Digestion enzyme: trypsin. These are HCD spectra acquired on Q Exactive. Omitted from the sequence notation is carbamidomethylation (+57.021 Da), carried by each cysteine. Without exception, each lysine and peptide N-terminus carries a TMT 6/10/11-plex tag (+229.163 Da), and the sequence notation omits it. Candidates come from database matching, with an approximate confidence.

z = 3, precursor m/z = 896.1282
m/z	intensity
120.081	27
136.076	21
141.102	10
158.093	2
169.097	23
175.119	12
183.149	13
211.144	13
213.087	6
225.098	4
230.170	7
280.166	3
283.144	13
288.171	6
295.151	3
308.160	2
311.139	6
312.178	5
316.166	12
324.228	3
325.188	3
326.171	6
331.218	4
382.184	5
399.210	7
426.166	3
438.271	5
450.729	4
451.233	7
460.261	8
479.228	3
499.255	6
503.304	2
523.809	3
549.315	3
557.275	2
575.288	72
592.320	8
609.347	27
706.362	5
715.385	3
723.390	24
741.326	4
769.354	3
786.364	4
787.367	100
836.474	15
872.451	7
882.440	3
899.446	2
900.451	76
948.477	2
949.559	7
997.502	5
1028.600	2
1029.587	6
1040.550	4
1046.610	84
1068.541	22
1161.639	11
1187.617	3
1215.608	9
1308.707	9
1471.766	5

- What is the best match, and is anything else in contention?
  * TEDPDLPAFYFDPLINPISHR: 99%

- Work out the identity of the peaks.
  175.119 (y1) | 312.178 (y2) | 399.210 (y3) | 609.347 (y5) | 723.390 (y6) | 836.474 (y7) | 949.559 (y8) | 1046.610 (y9) | 523.809 (y9++) | 1161.639 (y10) | 1308.707 (y11) | 1471.766 (y12) | 331.218 (b1) | 460.261 (b2) | 575.288 (b3) | 787.367 (b5) | 900.451 (b6) | 997.502 (b7) | 1068.541 (b8) | 1215.608 (b9) | 158.093 (y1-NH3) | 295.151 (y2-NH3) | 382.184 (y3-NH3) | 592.320 (y5-NH3) | 706.362 (y6-NH3) | 1028.600 (y9-H2O) | 1029.587 (y9-NH3) | 557.275 (b3-H2O) | 769.354 (b5-H2O) | 882.440 (b6-H2O) | 872.451 (a6) | 1040.550 (a8) | 1187.617 (a9) | 141.102 (internal PA-CO) | 169.097 (internal PA) | 183.149 (internal LP-CO) | 211.144 (internal LP) | 213.087 (internal DP) | 225.098 (internal SH) | 283.144 (internal FY-CO) | 311.139 (internal FY) | 316.166 (internal PAF) | 324.228 (internal PLI) | 325.188 (internal INP) | 326.171 (internal PDL) | 426.166 (internal YFD) | 438.271 (internal PLIN) | 479.228 (internal PAFY) | 741.326 (internal PAFYFD) | 120.081 (Imm-F) | 136.076 (Imm-Y) | 230.170 (intact tag)